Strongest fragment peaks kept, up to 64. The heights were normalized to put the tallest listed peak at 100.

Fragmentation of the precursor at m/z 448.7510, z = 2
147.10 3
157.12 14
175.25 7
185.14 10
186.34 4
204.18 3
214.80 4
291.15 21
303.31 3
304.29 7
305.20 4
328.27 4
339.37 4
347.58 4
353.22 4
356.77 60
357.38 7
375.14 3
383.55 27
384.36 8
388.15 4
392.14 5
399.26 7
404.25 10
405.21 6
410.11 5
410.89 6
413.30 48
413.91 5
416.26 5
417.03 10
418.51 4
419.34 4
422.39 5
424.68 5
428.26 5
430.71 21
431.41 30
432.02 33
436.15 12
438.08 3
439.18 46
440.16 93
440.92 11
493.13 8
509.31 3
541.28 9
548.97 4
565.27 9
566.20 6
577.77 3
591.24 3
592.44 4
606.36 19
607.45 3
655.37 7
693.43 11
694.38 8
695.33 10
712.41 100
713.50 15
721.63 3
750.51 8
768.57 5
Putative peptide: ALGNHLSGK
Match probability: 99%
Lower-ranked matches: -
Bonds covered: 8 of 8; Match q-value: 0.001; Order not shown by the fragments: none
Ions assigned:
y1	147.10
a2	157.12
b2	185.14
y2	204.18
y3	291.15
y7²⁺	356.77
y4	404.25
y8²⁺	413.30
p-H2O²⁺	440.16
y5	541.28
b6	606.36
b6 iso1	607.45
y6	655.37
b7	693.43
y7-NH3	695.33
y7	712.41
y7 iso1	713.50
b8	750.51

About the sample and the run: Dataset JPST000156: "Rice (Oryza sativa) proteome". Sample from Oryza sativa. Sample conditions: material: undifferentiated cultured cells; extract: tryptic digest. Proteolysis was carried out with trypsin. The instrument used was LTQ Orbitrap. The fragment scans are low resolution (about ±0.5 m/z).